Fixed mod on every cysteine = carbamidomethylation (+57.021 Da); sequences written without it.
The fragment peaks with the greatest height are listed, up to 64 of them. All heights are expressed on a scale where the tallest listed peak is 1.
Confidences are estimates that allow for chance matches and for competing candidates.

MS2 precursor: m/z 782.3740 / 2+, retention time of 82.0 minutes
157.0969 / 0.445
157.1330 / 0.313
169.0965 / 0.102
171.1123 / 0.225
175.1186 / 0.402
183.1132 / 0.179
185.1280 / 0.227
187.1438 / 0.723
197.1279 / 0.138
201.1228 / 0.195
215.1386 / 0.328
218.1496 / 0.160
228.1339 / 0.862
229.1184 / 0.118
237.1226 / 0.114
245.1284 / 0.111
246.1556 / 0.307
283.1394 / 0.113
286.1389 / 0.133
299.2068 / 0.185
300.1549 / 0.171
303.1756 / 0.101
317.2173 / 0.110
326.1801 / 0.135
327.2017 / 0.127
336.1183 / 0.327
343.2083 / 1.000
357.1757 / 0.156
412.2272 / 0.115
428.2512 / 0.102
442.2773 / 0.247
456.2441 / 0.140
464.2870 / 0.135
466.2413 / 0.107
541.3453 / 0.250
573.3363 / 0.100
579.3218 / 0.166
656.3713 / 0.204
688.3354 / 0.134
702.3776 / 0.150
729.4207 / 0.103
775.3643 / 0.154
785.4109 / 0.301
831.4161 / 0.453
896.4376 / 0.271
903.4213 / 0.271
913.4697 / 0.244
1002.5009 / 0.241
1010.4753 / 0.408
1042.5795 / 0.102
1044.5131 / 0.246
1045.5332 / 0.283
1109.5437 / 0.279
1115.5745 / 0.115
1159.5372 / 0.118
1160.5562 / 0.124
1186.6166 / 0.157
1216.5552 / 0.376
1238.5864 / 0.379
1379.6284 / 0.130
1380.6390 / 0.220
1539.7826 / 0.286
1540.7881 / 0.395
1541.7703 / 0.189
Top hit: ALYGDMQEDVVPAR
Confidence: 0.99
Runners-up: nothing close
Theoretical neutral mass: 1562.7399 Da
Share of listed intensity explained: 34%
Bonds covered: 12 of 13
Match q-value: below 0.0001
Peak assignments:
157.0969 / 0.445 = none
157.1330 / 0.313 = a2+
169.0965 / 0.102 = none
171.1123 / 0.225 = none
175.1186 / 0.402 = y1+
183.1132 / 0.179 = none
185.1280 / 0.227 = b2+
187.1438 / 0.723 = none
197.1279 / 0.138 = none
201.1228 / 0.195 = none
215.1386 / 0.328 = none
218.1496 / 0.160 = none
228.1339 / 0.862 = none
229.1184 / 0.118 = none
237.1226 / 0.114 = none
245.1284 / 0.111 = none
246.1556 / 0.307 = y2+
283.1394 / 0.113 = none
286.1389 / 0.133 = none
299.2068 / 0.185 = none
300.1549 / 0.171 = none
303.1756 / 0.101 = none
317.2173 / 0.110 = none
326.1801 / 0.135 = y3-NH3+
327.2017 / 0.127 = none
336.1183 / 0.327 = int YGD
343.2083 / 1.000 = y3+
357.1757 / 0.156 = none
412.2272 / 0.115 = none
428.2512 / 0.102 = none
442.2773 / 0.247 = y4+
456.2441 / 0.140 = none
464.2870 / 0.135 = none
466.2413 / 0.107 = none
541.3453 / 0.250 = y5+
573.3363 / 0.100 = none
579.3218 / 0.166 = none
656.3713 / 0.204 = y6+
688.3354 / 0.134 = none
702.3776 / 0.150 = none
729.4207 / 0.103 = none
775.3643 / 0.154 = none
785.4109 / 0.301 = y7+
831.4161 / 0.453 = none
896.4376 / 0.271 = y8-NH3+
903.4213 / 0.271 = none
913.4697 / 0.244 = y8+
1002.5009 / 0.241 = none
1010.4753 / 0.408 = none
1042.5795 / 0.102 = none
1044.5131 / 0.246 = y9+
1045.5332 / 0.283 = none
1109.5437 / 0.279 = none
1115.5745 / 0.115 = none
1159.5372 / 0.118 = y10+
1160.5562 / 0.124 = none
1186.6166 / 0.157 = none
1216.5552 / 0.376 = y11+
1238.5864 / 0.379 = none
1379.6284 / 0.130 = y12+
1380.6390 / 0.220 = none
1539.7826 / 0.286 = none
1540.7881 / 0.395 = none
1541.7703 / 0.189 = none

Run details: Organisms in this study: Alteromonas macleodii and Ruegeria pomeroyi DSS-3. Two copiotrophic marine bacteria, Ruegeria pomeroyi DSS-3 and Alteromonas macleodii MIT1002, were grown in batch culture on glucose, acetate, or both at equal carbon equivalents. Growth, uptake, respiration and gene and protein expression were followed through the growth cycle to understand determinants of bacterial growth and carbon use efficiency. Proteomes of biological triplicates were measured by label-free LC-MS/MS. The sample: strain: DSS-3; material: cells; medium: acetate. The proteins had been digested by trypsin. Note that the instrument was Orbitrap Fusion.